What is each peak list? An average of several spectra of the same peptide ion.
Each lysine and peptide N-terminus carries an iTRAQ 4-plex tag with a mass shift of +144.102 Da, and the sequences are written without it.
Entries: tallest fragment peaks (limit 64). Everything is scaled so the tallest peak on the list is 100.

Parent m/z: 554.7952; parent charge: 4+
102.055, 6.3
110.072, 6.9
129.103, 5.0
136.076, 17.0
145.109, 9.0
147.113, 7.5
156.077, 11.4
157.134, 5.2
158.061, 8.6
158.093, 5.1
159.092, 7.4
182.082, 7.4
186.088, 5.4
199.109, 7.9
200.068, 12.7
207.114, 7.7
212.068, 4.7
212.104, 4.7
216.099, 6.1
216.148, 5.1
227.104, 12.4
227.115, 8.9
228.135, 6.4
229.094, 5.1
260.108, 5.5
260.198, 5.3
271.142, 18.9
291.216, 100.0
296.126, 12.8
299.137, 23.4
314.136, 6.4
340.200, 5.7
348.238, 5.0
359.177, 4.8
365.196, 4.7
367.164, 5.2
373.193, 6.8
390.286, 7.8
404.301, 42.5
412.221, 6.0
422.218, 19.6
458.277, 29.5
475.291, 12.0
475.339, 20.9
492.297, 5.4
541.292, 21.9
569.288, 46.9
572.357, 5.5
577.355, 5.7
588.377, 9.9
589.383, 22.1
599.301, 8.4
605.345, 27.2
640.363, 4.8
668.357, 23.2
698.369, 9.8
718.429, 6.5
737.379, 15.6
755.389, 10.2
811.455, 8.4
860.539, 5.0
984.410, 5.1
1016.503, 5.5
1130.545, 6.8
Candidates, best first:
1. GYGFVSFNNPESALNAIK (99%)
Calculated monoisotopic mass: 2215.1517 Da
Share of listed intensity explained: 58%
Cleavages seen: 12 of 17
Order not shown by the fragments: G1-Y2, F7-N8, P10-E11, S12-L14
Peak labels: 291.216 y1+; 569.288 b4+; 404.301 y2+; 668.357 b5+; 589.383 y4+; 541.292 a4+; 475.339 y3+; 422.218 b3+; 136.076 immonium Y; 737.379 b6-H2O+; 296.126 int. PES-H2O; 227.104 int. PE; 755.389 b6+; 145.109 cleaved tag; 199.109 int. PE-CO; 1130.545 b9+; 314.136 int. PES; 228.135 int. LN; 102.055 immonium E; 572.357 y4-NH3+; 1016.503 b8+; 186.088 int. NA; 158.093 int. NA-CO; 229.094 int. NN; 860.539 y7+; 640.363 a5+; 365.196 b2+; 212.104 int. NP

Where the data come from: In terms of species, the sample is from Plasmodium falciparum. Fragmentation: HCD.